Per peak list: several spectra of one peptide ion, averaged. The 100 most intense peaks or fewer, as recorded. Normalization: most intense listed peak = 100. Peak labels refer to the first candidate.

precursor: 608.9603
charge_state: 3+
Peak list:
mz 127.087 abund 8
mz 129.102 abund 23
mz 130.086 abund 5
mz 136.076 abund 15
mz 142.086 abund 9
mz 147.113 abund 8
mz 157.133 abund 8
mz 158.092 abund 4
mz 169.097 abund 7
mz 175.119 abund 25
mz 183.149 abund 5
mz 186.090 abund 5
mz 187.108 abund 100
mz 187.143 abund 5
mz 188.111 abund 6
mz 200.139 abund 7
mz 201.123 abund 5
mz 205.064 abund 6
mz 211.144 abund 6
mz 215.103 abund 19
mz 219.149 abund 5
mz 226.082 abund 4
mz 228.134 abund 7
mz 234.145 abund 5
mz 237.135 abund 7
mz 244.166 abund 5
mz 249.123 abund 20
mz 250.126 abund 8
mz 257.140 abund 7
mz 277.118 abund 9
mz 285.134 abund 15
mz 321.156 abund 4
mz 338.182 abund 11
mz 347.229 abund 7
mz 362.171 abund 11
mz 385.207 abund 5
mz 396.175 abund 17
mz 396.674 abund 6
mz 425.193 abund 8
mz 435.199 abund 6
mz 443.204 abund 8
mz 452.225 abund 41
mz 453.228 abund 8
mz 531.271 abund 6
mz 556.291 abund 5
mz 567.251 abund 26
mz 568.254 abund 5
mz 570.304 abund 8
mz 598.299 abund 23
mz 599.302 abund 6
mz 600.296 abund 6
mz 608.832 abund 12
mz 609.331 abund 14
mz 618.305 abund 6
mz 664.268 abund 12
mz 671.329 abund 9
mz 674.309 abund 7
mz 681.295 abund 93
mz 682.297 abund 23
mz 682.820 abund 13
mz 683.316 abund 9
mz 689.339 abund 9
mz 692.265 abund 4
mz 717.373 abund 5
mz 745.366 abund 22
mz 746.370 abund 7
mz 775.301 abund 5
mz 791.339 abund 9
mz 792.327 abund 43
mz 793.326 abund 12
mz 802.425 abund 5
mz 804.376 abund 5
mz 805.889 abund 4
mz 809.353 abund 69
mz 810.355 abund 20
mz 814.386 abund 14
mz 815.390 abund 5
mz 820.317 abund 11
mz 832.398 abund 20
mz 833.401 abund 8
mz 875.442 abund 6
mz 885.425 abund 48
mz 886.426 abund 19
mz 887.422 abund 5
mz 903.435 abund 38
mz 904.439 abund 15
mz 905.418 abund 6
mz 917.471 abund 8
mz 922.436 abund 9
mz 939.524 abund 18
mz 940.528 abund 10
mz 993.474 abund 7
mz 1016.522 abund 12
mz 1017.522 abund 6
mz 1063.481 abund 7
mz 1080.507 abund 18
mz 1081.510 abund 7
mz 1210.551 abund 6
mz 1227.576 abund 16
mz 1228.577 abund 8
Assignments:
- 175.119: y1
- 338.182: y2
- 452.225: y3
- 567.251: y4
- 681.295: y5
- 809.353: y6
- 922.436: y7
- 993.474: y8
- 1080.507: y9
- 1227.576: y10
- 682.820: y11^2+
- 805.889: y13^2+
- 215.103: b2
- 362.171: b3
- 598.299: b5
- 745.366: b6
- 832.398: b7
- 903.435: b8
- 1016.522: b9
- 158.092: y1-NH3
- 321.156: y2-NH3
- 435.199: y3-NH3
- 664.268: y5-NH3
- 791.339: y6-H2O
- 792.327: y6-NH3
- 396.175: y6-H2O^2+
- 905.418: y7-NH3
- 1063.481: y9-NH3
- 1210.551: y10-NH3
- 674.309: y11-NH3^2+
- 814.386: b7-H2O
- 885.425: b8-H2O
- 187.108: a2
- 570.304: a5
- 717.373: a6
- 875.442: a8
- 237.135: internal VH
- 257.140: internal HF-CO
- 285.134: internal HF
- 443.204: internal HFSA
- 531.271: internal FVHF
- 136.076: Y immonium
- 188.111: a2 M+1
- 396.674: y6-H2O^2+ M+1
- 453.228: y3 M+1
- 568.254: y4 M+1
- 599.302: b5 M+1
- 682.297: y5 M+1
- 683.316: y11^2+ M+1
- 746.370: b6 M+1
- 793.326: y6-NH3 M+1
- 810.355: y6 M+1
- 815.390: b7-H2O M+1
- 833.401: b7 M+1
- 886.426: b8-H2O M+1
- 887.422: b8-H2O M+2
- 904.439: b8 M+1
- 1017.522: b9 M+1
- 1081.510: y9 M+1
- 1228.577: y10 M+1
Proposed peptides:
#1 DVFVHFSAIQNDNYR [99%]
Molecular formula: C82H117N23O25; Calculated mass: 1823.8591 Da; Explained intensity: 76%; Taxon: Escherichia coli; Order not shown by the fragments: D1-V2

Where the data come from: The sample was prepared from Escherichia coli. Fragmentation was done with HCD.